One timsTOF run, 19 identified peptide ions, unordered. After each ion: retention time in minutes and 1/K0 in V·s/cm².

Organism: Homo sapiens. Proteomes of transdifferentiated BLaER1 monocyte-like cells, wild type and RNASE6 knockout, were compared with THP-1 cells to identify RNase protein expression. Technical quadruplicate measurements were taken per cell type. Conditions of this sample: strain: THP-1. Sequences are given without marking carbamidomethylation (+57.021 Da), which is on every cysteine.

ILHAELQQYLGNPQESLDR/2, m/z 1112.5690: 65.8 min, 1/K0 1.232
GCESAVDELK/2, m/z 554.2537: 20.1 min, 1/K0 0.877
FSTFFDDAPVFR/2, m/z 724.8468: 81.6 min, 1/K0 0.955
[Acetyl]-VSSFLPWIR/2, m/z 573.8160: 89.4 min, 1/K0 0.867
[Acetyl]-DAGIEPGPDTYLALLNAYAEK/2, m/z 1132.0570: 92.6 min, 1/K0 1.262
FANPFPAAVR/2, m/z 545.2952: 55.8 min, 1/K0 0.852
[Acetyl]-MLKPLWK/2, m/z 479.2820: 68.8 min, 1/K0 0.850
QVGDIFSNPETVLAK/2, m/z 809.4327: 72.9 min, 1/K0 1.070
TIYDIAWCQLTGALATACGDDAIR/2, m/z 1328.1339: 93.0 min, 1/K0 1.331
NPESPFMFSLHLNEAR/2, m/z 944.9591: 73.6 min, 1/K0 1.131
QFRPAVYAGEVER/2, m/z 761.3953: 34.4 min, 1/K0 1.022
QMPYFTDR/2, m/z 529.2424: 37.1 min, 1/K0 0.855
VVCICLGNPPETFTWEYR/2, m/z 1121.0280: 83.4 min, 1/K0 1.224
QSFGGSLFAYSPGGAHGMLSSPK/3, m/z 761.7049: 69.8 min, 1/K0 1.027
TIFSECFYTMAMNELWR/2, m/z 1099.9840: 92.8 min, 1/K0 1.211
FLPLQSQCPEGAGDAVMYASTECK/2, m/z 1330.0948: 70.4 min, 1/K0 1.330
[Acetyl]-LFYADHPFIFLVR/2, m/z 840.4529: 92.0 min, 1/K0 1.115
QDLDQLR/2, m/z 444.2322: 18.6 min, 1/K0 0.791
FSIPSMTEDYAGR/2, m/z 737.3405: 65.8 min, 1/K0 0.989